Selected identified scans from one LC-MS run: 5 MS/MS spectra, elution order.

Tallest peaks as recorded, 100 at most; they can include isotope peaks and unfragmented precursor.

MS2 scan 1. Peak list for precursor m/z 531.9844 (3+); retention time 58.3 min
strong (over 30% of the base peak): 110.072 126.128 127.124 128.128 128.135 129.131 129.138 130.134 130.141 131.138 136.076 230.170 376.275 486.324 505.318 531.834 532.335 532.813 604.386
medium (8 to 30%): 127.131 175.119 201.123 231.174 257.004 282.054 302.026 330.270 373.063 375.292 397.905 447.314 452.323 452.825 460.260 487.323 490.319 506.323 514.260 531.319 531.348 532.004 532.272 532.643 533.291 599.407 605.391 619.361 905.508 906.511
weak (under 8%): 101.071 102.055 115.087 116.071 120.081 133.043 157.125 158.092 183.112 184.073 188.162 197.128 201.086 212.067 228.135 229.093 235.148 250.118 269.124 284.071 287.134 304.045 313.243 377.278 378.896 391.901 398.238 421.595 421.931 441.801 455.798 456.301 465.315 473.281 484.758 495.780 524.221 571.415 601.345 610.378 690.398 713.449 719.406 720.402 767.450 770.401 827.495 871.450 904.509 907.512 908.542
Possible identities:
* K(tmt)QINNYVEK(tmt) 95%
Calculated monoisotopic mass: 1592.9292 Da
Matched intensity: 55%
Order not fixed by the main ion series: K1-Q2
Matched peaks:
376.28,y1
505.32,y2
604.39,y3
767.45,y4
486.32,b2
599.41,b3
713.45,b4
827.50,b5
495.78,b6²⁺
330.27,a1
571.42,a3
101.07,immonium Q
102.06,immonium E
136.08,immonium Y
230.17,intact tag
126.13,tag reporter
127.12,tag reporter
127.13,tag reporter
128.13,tag reporter
128.14,tag reporter
129.13,tag reporter
129.14,tag reporter
130.13,tag reporter
130.14,tag reporter
131.14,tag reporter
231.17,intact tag isotope
377.28,y1 isotope
487.32,b2 isotope
506.32,y2 isotope
605.39,y3 isotope

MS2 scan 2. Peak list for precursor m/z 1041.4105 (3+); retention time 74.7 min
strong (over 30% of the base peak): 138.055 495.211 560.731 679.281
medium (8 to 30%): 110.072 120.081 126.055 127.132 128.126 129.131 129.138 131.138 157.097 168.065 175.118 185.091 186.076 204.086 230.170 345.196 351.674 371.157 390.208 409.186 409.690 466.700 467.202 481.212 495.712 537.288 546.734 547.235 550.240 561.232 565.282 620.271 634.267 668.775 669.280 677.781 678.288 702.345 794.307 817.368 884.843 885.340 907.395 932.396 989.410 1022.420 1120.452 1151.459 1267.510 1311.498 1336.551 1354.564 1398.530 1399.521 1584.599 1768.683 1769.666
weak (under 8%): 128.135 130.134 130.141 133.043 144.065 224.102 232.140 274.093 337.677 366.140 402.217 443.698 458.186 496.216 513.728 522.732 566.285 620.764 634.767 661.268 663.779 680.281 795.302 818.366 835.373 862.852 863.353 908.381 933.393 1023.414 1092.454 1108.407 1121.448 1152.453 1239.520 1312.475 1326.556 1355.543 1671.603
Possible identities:
* (tmt)-DGYHDN(deam)GMFSPSGESC(cam)EDIDEC(cam)GTGR 99%
Calculated monoisotopic mass: 3121.2174 Da
Matched intensity: 79%
Order not fixed by the main ion series: G13-E14, G23-T24
Matched peaks:
175.12,y1
232.14,y2
390.21,y4
550.24,y5
679.28,y6
794.31,y7
907.40,y8
1022.42,y9
1151.46,y10
1311.50,y11
1398.53,y12
1584.60,y14
1671.60,y15
1768.68,y16
884.84,y16²⁺
345.20,b1
402.22,b2
565.28,b3
702.35,b4
351.67,b4²⁺
817.37,b5
409.19,b5²⁺
932.40,b6
466.70,b6²⁺
989.41,b7
495.21,b7²⁺
1120.45,b8
560.73,b8²⁺
1267.51,b9
634.27,b9²⁺
1354.56,b10
677.78,b10²⁺
862.85,b14²⁺
1108.41,b18²⁺
661.27,y6-H2O
458.19,b6-NH3²⁺
1336.55,b10-H2O
668.78,b10-H2O²⁺
537.29,a3
1092.45,a8
1326.56,a10
157.10,int. SP-CO
185.09,int. SP
371.16,int. PSGE
110.07,immonium H
120.08,immonium F
133.04,immonium C(cam)
230.17,intact tag
127.13,tag reporter
128.13,tag reporter
128.14,tag reporter
129.13,tag reporter
129.14,tag reporter
130.13,tag reporter
130.14,tag reporter
131.14,tag reporter
409.69,b5²⁺ isotope
467.20,b6²⁺ isotope
495.71,b7²⁺ isotope
496.22,b7²⁺ 2nd isotope
561.23,b8²⁺ isotope
566.29,b3 isotope
634.77,b9²⁺ isotope
669.28,b10-H2O²⁺ isotope
678.29,b10²⁺ isotope
680.28,y6 isotope
818.37,b5 isotope
863.35,b14²⁺ isotope
885.34,y16²⁺ isotope
933.39,b6 isotope
1023.41,y9 isotope
1121.45,b8 isotope
1152.45,y10 isotope

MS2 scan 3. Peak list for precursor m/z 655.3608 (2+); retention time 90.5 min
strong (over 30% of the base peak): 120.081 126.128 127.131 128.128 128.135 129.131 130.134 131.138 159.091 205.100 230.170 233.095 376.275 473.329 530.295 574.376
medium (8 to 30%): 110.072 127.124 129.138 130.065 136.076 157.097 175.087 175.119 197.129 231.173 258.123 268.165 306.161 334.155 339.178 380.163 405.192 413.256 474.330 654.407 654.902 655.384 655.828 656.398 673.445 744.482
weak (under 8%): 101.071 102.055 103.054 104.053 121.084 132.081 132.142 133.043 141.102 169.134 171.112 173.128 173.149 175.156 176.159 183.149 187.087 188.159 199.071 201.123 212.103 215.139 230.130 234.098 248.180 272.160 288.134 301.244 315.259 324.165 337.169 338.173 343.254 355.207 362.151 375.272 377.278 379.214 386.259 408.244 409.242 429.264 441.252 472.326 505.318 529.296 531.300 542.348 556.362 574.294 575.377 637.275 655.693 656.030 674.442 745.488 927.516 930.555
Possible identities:
* TMFWAVTPK(tmt) 99%
Calculated monoisotopic mass: 1308.7103 Da
Matched intensity: 70%
Order not fixed by the main ion series: T1-M2
Matched peaks:
376.28,y1
473.33,y2
574.38,y3
673.45,y4
744.48,y5
930.56,y6
233.10,b2
380.16,b3
637.28,b5
556.36,y3-H2O
362.15,b3-H2O
205.10,a2
171.11,int. AV
173.13,int. VT-CO
201.12,int. VT
230.13,int. WA-CO
258.12,int. WA
272.16,int. AVT
306.16,int. FW-CO
334.16,int. FW
405.19,int. FWA
104.05,immonium M
120.08,immonium F
159.09,immonium W
230.17,intact tag
126.13,tag reporter
127.12,tag reporter
127.13,tag reporter
128.13,tag reporter
128.14,tag reporter
129.13,tag reporter
129.14,tag reporter
130.13,tag reporter
131.14,tag reporter
121.08,immonium F isotope
132.14,tag reporter isotope
231.17,intact tag isotope
234.10,b2 isotope
377.28,y1 isotope
474.33,y2 isotope
575.38,y3 isotope
674.44,y4 isotope
745.49,y5 isotope

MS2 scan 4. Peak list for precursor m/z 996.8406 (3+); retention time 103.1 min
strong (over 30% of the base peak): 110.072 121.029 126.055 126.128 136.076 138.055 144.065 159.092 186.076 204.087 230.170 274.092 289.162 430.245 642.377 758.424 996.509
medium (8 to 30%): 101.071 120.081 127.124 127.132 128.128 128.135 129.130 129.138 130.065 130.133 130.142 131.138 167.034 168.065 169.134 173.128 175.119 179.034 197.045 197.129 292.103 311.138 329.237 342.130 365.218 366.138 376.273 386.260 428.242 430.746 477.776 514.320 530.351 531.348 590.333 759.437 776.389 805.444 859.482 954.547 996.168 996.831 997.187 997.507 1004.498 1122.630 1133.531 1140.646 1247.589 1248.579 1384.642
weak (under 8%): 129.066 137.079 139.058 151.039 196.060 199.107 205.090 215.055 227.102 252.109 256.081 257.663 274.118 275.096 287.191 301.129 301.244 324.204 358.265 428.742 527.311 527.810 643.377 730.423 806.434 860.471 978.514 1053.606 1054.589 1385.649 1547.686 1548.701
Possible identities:
* (tmt)-VSSSPAPVVSWLYHNEEVTALSDNR at M+2 99%
Calculated monoisotopic mass: 2985.5035 Da
Matched intensity: 41%
Order not fixed by the main ion series: P5-A6, P7-V8, W11-L12, E17-V18, T19-D23
Matched peaks:
175.12,y1
289.16,y2
776.39,y7
1004.50,y9
1133.53,y10
1247.59,y11
1384.64,y12
1547.69,y13
329.24,b1
590.33,b4
758.42,b6
954.55,b8
1053.61,b9
1140.65,b10
1122.63,b10-H2O
301.24,a1
730.42,a6
996.17,prec³⁺
365.22,int. PAPV
110.07,immonium H
136.08,immonium Y
159.09,immonium W
230.17,intact tag
126.13,tag reporter
127.12,tag reporter
127.13,tag reporter
128.13,tag reporter
128.14,tag reporter
129.13,tag reporter
129.14,tag reporter
130.13,tag reporter
130.14,tag reporter
131.14,tag reporter
137.08,immonium Y isotope
996.51,prec³⁺ isotope
1385.65,y12 isotope
1548.70,y13 isotope

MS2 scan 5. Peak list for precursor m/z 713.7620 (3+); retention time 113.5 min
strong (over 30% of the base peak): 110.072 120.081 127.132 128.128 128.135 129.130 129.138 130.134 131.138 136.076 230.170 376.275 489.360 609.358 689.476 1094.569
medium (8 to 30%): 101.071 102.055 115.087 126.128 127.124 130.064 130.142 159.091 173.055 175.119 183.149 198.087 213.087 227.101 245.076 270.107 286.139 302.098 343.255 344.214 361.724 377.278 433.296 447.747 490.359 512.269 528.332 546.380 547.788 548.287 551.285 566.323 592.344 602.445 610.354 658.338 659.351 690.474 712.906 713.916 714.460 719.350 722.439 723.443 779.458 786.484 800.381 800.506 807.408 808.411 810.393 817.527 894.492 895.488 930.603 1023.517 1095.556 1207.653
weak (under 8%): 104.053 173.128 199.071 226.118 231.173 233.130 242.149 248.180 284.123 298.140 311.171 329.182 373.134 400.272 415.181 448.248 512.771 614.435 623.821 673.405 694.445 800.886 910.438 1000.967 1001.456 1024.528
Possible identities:
* (tmt)-NPPALGDEALIQSLLK(tmt) at M+2 99%
Calculated monoisotopic mass: 2136.2560 Da
Matched intensity: 61%
Order not fixed by the main ion series: P2-A4
Matched peaks:
376.28,y1
489.36,y2
602.45,y3
689.48,y4
817.53,y5
344.21,b1
609.36,b4
722.44,b5
779.46,b6
894.49,b7
1023.52,b8
1094.57,b9
1207.65,b10
800.51,y5-NH3
400.27,y5-H2O²⁺
694.45,a5
242.15,int. ALG
286.14,int. LGD
302.10,int. GDE
311.17,int. IQS-H2O
329.18,int. IQS
373.13,int. GDEA
415.18,int. LGDE
551.29,int. PPALGD
101.07,immonium Q
102.06,immonium E
230.17,intact tag
126.13,tag reporter
127.12,tag reporter
127.13,tag reporter
128.13,tag reporter
128.14,tag reporter
129.13,tag reporter
129.14,tag reporter
130.13,tag reporter
130.14,tag reporter
131.14,tag reporter
231.17,intact tag isotope
377.28,y1 isotope
490.36,y2 isotope
690.47,y4 isotope
723.44,b5 isotope
895.49,b7 isotope
1024.53,b8 isotope

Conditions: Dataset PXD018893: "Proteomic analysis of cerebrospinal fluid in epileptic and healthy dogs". The biological source of the sample is Canis lupus familiaris. Cerebrospinal fluid proteomes of healthy dogs, dogs with idiopathic epilepsy with or without antiepileptic medication, and dogs with seizures due to structural brain abnormalities were compared. Individual samples were TMT-labelled and multiplexed with a pooled internal standard. Peptides were generated by digestion with trypsin. Which instrument? Q Exactive Plus.